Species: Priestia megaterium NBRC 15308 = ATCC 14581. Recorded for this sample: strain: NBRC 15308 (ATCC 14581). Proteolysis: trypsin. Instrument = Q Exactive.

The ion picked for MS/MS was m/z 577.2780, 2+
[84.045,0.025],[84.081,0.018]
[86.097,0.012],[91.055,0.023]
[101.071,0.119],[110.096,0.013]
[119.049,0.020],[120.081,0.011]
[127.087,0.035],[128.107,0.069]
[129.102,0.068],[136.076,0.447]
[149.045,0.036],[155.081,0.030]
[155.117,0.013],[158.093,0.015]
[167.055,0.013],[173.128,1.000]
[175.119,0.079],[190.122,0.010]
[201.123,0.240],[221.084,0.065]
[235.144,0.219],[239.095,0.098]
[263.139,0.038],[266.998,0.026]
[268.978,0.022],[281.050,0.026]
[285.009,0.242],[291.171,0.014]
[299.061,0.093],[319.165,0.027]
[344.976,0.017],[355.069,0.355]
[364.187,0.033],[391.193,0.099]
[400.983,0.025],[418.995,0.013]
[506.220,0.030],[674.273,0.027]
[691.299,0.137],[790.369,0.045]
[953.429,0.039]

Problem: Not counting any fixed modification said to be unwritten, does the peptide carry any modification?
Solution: Nope.

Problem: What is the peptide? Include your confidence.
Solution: {"TVYVNADSER": "99%"}

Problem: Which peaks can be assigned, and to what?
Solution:
a2 173.128
imm. Y 136.076
b2 201.123
internal-VY-CO 235.144
y6 691.299
y3 391.193
y1 175.119
y7 790.369
y8 953.429
internal-VY 263.139
b3 364.187
y4 506.220
y6-NH3 674.273
imm. E-H2O 84.045
y1-NH3 158.093

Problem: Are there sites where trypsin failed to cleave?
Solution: No missed cleavages.

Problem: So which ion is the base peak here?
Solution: What appears at m/z 173.128 is a2, namely the first 2 residues (TV), charge 1+, minus CO.

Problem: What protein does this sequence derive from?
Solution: DNA-directed RNA polymerase subunit epsilon (rpoY, A0A0B6APS9), residues 22 to 31.